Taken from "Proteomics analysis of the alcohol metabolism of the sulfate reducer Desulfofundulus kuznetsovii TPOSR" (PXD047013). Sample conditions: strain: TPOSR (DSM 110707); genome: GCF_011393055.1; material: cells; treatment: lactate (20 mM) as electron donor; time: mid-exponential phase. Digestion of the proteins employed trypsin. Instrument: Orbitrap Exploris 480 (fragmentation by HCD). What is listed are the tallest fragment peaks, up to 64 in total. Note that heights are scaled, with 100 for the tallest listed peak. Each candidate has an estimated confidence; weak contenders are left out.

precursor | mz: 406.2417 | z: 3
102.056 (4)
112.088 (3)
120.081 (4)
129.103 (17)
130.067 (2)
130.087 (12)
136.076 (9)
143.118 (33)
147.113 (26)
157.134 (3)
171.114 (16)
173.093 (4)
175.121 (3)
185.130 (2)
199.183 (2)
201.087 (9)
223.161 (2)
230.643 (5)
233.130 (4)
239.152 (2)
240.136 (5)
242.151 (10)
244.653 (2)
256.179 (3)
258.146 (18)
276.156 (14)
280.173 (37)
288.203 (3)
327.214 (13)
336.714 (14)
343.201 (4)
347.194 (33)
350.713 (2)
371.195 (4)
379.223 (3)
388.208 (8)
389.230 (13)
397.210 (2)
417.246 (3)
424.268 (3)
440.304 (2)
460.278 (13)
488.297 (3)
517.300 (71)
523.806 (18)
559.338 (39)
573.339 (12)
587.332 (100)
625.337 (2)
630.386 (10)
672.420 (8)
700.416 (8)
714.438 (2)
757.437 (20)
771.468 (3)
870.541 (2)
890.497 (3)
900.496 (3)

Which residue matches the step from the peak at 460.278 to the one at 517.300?
The distance between the peaks is 57.022, which fits the residue mass of glycine (G), 57.021.

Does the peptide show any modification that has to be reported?
No modification to report.

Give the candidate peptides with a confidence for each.
AVRPYLGLAEK - 99%

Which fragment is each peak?
b5+ 587.332; y5+ 517.300; a5+ 559.338; a2+ 143.118; y3+ 347.194; y1+ 147.113; b7+ 757.437; y9++ 523.806; y2-H2O+ 258.146; y1-H2O+ 129.103; b2+ 171.114; y2+ 276.156; b3+ 327.214; y4+ 460.278; y10++ 573.339; y1-NH3+ 130.087; internal GLA 242.151; y6+ 630.386; internal AE 201.087; imm(Y) 136.076; b6+ 700.416; a6+ 672.420; y4++ 230.643; imm(E) 102.056; internal GLAE 371.195; internal AE-CO 173.093; b4+ 424.268; imm(R-NH3) 112.088; y8+ 890.497; internal LA-CO 157.134; internal VR 256.179; b7++ 379.223; internal LA 185.130; b6++ 350.713; y2-NH3++ 130.067